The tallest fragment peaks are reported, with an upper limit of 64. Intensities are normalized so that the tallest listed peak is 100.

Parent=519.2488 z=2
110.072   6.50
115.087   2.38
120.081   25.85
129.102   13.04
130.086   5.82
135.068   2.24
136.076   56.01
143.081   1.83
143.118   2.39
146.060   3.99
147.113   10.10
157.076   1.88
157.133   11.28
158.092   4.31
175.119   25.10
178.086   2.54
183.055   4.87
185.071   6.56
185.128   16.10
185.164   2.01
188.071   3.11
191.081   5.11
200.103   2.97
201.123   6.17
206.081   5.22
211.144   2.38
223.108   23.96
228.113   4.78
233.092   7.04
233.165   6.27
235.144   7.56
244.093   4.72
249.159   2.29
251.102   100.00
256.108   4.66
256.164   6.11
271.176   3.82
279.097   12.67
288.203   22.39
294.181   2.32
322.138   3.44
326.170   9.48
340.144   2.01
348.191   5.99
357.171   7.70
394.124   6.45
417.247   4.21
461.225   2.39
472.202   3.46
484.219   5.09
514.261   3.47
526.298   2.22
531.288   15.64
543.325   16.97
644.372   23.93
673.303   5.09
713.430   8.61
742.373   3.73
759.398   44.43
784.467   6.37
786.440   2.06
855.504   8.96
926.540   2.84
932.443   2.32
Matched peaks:
- y1 +R, 175.119
- y2 +I, 288.203
- y3 +E, 417.247
- y4 +N, 531.288
- y5 +L, 644.372
- y6 +D, 759.398
- b2 +DY, 279.097
- b3 +D, 394.124
- y1-NH3, 158.092
- y2-NH3, 271.176
- y4-NH3, 514.261
- y6-NH3, 742.373
- a2, 251.102
- int(NE), 244.093
- int(DLNE), 472.202
- imm Y, 136.076
Potential peptides:
1) DYDLNEIR: 0.50
2) DYDINELR: 0.50
Mass alone cannot separate the I and L versions.
Measured neutral mass: 1036.483 Da

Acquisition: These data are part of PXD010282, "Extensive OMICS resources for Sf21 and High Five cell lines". The study covers Spodoptera frugiperda and Trichoplusia ni. Enzyme: trypsin. Multiply charged fragments may be listed at their singly charged m/z, since the data were charge-deconvoluted.